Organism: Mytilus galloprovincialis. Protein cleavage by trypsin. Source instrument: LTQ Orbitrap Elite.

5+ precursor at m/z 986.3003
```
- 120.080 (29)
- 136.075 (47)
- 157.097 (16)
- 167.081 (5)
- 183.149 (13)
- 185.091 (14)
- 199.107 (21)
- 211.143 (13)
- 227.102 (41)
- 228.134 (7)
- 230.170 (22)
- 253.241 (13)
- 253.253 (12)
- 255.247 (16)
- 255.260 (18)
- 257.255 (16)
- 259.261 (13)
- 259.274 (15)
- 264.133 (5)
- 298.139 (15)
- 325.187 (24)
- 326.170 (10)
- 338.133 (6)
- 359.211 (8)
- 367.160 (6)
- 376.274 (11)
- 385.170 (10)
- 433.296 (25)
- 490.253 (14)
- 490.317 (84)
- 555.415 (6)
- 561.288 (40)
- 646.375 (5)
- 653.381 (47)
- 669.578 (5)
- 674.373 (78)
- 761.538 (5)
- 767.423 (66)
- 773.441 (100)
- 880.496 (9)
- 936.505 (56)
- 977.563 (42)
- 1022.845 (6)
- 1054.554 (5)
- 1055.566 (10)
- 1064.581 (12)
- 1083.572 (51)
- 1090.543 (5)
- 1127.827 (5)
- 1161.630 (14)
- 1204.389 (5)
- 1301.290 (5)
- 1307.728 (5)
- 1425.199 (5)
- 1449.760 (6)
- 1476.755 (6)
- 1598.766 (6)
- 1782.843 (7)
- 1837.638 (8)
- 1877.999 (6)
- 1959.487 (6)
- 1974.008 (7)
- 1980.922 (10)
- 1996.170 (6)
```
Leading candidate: [TMT6plex]-EMALVYFPSPEIDIDRPAM[Oxidation]YPFTPEVQPEASPSPLNYGGK[TMT6plex]
Certainty: probable, 90%
Close rivals: -
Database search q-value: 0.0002
Species: Mytilus galloprovincialis
Assigned peaks: y1 = 376.274; y2 = 433.296; y3 = 490.317; y4 = 653.381; y5 = 767.423; y7 = 977.563; y8 = 1064.581; b1 = 359.211; b2 = 490.253; b3 = 561.288; b4 = 674.373; b5 = 773.441; b6 = 936.505; b7 = 1083.572; a4 = 646.375; int PS-CO = 157.097; int PS-H2O = 167.081; int PL-CO = 183.149; int PS = 185.091; int TP = 199.107; int PL = 211.143; int PE = 227.102; int VQ = 228.134; int PEA = 298.139; int VQP = 325.187; int PEV = 326.170; int PEAS = 385.170; imm(F) = 120.080; imm(Y) = 136.075; cleaved tag = 230.170